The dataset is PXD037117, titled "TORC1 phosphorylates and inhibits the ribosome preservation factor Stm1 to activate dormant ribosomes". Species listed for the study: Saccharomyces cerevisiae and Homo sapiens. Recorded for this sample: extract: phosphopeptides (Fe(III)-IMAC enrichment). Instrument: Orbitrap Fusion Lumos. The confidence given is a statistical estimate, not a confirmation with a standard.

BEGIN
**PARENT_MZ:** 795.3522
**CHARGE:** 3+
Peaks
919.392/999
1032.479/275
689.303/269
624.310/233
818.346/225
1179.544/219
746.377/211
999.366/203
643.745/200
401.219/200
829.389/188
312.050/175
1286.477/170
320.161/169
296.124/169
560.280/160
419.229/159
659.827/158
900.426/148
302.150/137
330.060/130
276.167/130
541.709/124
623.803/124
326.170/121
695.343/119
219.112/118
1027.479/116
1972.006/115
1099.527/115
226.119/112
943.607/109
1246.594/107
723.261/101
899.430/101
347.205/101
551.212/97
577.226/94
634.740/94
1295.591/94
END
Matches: none found